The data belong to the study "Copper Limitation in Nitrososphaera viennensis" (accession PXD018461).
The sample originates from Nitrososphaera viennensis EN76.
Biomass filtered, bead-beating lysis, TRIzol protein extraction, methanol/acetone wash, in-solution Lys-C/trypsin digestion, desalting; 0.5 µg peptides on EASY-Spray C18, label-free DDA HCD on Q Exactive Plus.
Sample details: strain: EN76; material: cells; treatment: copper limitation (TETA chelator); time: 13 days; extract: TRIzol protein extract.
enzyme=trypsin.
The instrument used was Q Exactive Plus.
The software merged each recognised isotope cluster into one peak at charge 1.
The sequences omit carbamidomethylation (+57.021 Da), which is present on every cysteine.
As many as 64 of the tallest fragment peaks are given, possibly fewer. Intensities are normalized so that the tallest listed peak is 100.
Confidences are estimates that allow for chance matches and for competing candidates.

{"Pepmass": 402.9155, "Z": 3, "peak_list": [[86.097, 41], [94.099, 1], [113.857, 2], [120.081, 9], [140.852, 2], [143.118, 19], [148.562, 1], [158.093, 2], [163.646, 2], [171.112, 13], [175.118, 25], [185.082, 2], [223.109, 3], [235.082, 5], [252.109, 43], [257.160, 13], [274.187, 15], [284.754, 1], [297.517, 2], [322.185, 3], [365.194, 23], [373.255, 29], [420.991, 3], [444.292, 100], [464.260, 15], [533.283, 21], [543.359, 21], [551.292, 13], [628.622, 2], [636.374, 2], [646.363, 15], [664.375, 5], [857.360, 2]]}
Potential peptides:
1. NHIVSLVAVVR	99%
Modified residues: none
Explained intensity: 92%
Bond coverage: 9 of 10
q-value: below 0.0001
Source protein: ORC1-type DNA replication protein (cdc6-1, A0A060HGN6)
Protein positions: 338-348
Neutral mass: 1205.725 Da
Assignments: imm. L/I at 86.097; int. VA-CO at 143.118; y1-NH3 at 158.093; int. VA at 171.112; y1 at 175.118; b2-NH3 at 235.082; b2 at 252.109; y2-NH3 at 257.160; y2 at 274.187; b3 at 365.194; y3 at 373.255; y4 at 444.292; b4 at 464.260; b5-H2O at 533.283; y5 at 543.359; b5 at 551.292; b6-H2O at 646.363; b6 at 664.375